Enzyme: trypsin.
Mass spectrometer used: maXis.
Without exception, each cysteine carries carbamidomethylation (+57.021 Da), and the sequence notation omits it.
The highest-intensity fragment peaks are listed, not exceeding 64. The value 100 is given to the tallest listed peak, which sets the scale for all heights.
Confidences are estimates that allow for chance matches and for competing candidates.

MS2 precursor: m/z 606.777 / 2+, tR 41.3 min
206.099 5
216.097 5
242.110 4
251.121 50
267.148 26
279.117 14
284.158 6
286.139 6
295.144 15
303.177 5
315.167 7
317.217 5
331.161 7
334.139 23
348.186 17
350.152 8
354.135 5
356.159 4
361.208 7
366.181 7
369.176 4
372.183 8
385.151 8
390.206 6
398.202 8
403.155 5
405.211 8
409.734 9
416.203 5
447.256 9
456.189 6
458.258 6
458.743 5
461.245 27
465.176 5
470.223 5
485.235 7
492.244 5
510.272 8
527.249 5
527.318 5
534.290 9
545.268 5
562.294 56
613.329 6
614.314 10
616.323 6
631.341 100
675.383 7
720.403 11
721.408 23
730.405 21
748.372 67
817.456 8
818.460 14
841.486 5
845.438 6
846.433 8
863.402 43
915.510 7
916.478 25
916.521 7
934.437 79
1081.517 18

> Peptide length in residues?
Peptide length = 10 residues.

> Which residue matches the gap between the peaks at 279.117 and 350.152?
It works out to 71.035, which fits alanine (A) (residue mass 71.037).

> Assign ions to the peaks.
y2 at 303.177; y3 at 390.206; y4 at 461.245; y5 at 562.294; y6 at 748.372; y7 at 863.402; y8 at 934.437; b2 at 279.117; b3 at 350.152; b4 at 465.176; y5-NH3 at 545.268; y6-NH3 2+ at 366.181; a2 at 251.121; int SQ at 216.097; int FAD at 334.139

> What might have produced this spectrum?
MFADWTASQR (very strong)

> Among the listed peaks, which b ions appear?
b2, b3 and b4.

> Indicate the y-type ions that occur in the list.
y2, y3, y4, y5, y6, y7 and y8.

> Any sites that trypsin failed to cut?
It has none.